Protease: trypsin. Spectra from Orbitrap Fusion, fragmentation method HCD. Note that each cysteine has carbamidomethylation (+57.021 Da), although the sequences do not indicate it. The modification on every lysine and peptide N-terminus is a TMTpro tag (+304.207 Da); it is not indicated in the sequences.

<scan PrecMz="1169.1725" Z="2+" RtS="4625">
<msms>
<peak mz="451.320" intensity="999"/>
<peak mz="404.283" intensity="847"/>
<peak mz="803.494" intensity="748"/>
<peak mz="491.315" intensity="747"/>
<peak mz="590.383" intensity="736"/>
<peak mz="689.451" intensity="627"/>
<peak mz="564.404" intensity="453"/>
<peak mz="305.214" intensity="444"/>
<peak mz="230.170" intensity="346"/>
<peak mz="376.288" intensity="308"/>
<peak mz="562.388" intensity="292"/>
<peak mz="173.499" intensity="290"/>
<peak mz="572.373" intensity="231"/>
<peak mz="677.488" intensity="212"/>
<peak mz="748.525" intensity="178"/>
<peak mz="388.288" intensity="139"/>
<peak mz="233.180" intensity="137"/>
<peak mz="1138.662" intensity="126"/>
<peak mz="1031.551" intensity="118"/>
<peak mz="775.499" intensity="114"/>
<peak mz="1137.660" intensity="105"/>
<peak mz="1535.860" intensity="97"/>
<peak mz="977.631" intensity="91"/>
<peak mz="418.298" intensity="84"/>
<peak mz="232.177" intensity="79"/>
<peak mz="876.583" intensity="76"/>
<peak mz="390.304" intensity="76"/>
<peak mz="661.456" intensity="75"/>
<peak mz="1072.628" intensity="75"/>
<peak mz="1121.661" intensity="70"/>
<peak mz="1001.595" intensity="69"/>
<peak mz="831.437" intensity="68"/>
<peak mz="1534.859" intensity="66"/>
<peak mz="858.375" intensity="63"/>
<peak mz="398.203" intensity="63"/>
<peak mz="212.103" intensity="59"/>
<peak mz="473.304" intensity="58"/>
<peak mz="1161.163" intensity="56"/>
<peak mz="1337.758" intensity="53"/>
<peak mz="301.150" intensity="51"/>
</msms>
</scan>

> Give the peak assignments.
y1: 451.320
y2: 564.404
y3: 677.488
y4: 748.525
y5: 876.583
y6: 977.631
y7: 1137.660
y11: 1534.859
b1: 404.283
b2: 491.315
b3: 590.383
b4: 689.451
b5: 803.494
b7: 1001.595
b8: 1072.628
b2-H2O: 473.304
b3-H2O: 572.373
a1: 376.288
a3: 562.388
a4: 661.456
a5: 775.499
internal NP: 212.103
internal TAQ: 301.150
internal PTAQ: 398.203
cleaved tag: 305.214
y7 iso1: 1138.662
y11 iso1: 1535.860

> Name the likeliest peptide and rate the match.
VSVVNPTAQCTQALLK (99%)

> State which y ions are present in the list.
y1, y2, y3, y4, y5, y6, y7 and y11.